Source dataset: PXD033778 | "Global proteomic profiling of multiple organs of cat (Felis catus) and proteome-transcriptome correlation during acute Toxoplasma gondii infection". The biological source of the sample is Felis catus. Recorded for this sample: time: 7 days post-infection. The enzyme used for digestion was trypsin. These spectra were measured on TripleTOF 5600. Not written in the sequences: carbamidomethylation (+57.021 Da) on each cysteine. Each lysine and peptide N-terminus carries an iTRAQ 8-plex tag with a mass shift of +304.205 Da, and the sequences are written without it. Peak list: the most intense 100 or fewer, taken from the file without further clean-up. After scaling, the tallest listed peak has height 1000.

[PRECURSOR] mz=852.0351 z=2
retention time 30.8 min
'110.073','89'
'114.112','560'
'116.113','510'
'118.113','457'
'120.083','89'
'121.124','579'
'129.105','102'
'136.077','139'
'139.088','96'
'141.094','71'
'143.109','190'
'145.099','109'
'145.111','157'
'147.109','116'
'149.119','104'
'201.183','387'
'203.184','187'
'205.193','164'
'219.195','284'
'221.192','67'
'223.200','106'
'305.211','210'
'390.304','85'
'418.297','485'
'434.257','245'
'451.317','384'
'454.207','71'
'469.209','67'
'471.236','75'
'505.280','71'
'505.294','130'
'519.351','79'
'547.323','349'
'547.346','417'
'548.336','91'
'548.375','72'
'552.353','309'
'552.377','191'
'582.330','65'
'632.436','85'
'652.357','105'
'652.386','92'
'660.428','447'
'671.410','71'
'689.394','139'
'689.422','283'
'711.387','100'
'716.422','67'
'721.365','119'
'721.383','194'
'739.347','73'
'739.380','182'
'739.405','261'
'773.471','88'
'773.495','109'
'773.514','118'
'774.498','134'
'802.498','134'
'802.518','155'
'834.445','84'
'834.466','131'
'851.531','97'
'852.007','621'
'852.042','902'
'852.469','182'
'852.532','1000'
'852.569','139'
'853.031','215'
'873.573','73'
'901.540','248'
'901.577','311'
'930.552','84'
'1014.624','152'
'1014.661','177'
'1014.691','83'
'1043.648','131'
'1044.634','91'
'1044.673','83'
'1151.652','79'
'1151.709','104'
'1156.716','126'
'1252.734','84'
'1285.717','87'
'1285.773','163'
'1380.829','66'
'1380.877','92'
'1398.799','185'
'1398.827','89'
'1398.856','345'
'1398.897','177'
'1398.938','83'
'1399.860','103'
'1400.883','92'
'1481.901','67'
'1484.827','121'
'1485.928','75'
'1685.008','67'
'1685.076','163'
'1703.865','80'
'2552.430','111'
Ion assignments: 451.32 is y1; 552.38 is y2; 689.42 is y3; 802.52 is y4; 930.55 is y5; 1043.65 is y6; 1156.72 is y7; 1285.77 is y8; 418.30 is b1; 547.35 is b2; 660.43 is b3; 773.51 is b4; 901.58 is b5; 1014.66 is b6; 1151.71 is b7; 1252.73 is b8; 671.41 is y3-H2O; 390.30 is a1; 519.35 is a2; 632.44 is a3; 873.57 is a5; 852.04 is precursor++; 110.07 is imm(H); 305.21 is whole tag; 114.11 is reporter; 116.11 is reporter; 118.11 is reporter
ID: LEILQIHTK, 99%
Modified residues: only the fixed ones; Protein's organism: Felis catus; Neutral mass: 1702.056 Da; Residues the ladder does not order: none